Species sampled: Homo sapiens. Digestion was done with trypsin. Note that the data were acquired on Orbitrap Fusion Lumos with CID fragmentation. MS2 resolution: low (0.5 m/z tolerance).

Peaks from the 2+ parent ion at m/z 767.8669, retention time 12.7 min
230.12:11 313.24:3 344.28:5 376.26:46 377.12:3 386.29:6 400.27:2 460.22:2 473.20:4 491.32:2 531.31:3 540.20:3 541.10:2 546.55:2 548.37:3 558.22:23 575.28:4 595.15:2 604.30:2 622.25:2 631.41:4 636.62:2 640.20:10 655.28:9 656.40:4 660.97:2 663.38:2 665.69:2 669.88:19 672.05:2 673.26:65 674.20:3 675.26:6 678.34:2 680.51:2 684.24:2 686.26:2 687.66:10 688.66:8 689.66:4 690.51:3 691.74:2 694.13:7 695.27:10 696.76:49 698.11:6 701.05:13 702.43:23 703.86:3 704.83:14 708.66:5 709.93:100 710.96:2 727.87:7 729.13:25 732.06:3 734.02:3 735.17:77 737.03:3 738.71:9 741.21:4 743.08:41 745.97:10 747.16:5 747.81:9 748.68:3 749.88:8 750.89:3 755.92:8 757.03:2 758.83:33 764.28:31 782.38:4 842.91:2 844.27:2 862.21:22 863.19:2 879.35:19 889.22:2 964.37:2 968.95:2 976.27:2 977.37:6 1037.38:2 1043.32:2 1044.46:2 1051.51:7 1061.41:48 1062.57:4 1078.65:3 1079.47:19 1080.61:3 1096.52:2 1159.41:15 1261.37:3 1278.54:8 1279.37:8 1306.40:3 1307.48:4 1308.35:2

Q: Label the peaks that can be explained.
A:
y1 376.26
y2 491.32
y3 548.37
y4 695.27
y5 862.21
y6 977.37
y8^2+ 575.28
b1 386.29
b3 558.22
b4 673.26
b8 1159.41
y2-18 473.20
y5-98 764.28
y5-18 844.27
y6-98 879.35
y8-98 1051.51
b3-18 540.20
b4-18 655.28
b8-98 1061.41
parent-18^2+ 758.83
y1 iso1 377.12
b4-18 iso1 656.40
b4 iso1 674.20
y5 iso1 863.19
b8-98 iso1 1062.57

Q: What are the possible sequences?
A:
* (+229.16)-RGDDS(+79.97)FGDK(+229.16) | 0.99

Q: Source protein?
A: Eukaryotic translation initiation factor 4B (EIF4B, P23588), residues 215 to 223.

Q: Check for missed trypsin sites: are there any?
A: n = 1; after R1.

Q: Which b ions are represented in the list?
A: b1, b3, b4 and b8.

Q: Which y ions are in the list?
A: y1, y2, y3, y4, y5, y6 and y8.